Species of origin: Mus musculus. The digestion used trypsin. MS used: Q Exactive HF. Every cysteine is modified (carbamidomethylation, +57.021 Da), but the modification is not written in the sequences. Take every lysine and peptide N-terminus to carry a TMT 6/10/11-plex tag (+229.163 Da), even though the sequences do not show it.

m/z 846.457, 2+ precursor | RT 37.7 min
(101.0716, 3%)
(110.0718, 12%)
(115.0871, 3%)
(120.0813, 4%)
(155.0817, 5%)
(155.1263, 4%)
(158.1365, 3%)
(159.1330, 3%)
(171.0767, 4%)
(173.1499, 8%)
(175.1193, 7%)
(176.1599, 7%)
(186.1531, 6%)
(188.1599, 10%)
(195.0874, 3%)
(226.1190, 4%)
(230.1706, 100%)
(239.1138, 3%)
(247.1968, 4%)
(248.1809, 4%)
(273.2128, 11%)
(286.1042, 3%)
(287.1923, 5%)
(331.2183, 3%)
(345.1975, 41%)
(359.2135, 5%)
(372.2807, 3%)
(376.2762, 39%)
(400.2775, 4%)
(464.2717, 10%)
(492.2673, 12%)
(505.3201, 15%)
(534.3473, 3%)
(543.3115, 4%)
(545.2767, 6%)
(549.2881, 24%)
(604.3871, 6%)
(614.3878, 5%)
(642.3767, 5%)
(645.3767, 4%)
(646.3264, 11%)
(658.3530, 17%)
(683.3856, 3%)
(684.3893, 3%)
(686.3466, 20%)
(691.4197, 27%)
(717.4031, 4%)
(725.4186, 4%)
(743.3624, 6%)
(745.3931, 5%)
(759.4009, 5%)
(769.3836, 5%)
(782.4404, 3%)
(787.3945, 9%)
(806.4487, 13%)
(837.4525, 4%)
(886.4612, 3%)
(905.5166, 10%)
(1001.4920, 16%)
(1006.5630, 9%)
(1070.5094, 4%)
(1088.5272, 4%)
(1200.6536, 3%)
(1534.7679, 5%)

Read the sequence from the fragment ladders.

The precursor m/z of 846.457 at charge 2+ translates to a neutral mass of 1690.899 Da.

The y ions, taken from the C-terminus, build up from water plus a proton (19.018):
y1 376.2762: +357.2584 = K(+229.16)
y2 505.3201: +129.0439 = E
y3 604.3871: +99.0670 = V
y4 691.4197: +87.0326 = S
y5 806.4487: +115.0290 = D
y6 905.5166: +99.0679 = V
y7 1006.5630: +101.0464 = T
y9 1200.6536: +194.0906 = a gap consistent with G + H, or P + P
Step from the final y ion to the whole peptide (MH+): 491.25 = a gap consistent with D + F, or M + M, after taking off the terminal +229.16

b series, read from the N-terminus, starting from a proton (1.007):
b1 345.1975: +344.1902 = D with the terminal +229.16
b2 492.2673: +147.0698 = F
b3 549.2881: +57.0208 = G
b4 686.3466: +137.0585 = H
b5 787.3945: +101.0479 = T
b6 886.4612: +99.0667 = V
b7 1001.4920: +115.0308 = D
b8 1088.5272: +87.0352 = S
Going from the last b ion to the whole peptide (MH+ minus water): 585.37 = unidentified residues

Peptide matched to the spectrum: DFGHTVDSVEK, computed mass 1690.893 Da.

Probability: 0.99
Peak annotations:
y1+	376.28
y2+	505.32
y3+	604.39
y4+	691.42
y5+	806.45
y6+	905.52
y7+	1006.56
y9+	1200.65
b1+	345.20
b2+	492.27
b3+	549.29
b4+	686.35
b5+	787.39
b6+	886.46
b7+	1001.49
b8+	1088.53
b5-H2O+	769.38
b8-H2O+	1070.51
a2+	464.27
a4+	658.35
a5+	759.40
prec-H2O++	837.45
internal-GH	195.09
internal-HT	239.11
Imm-H	110.07
Imm-F	120.08
whole tag	230.17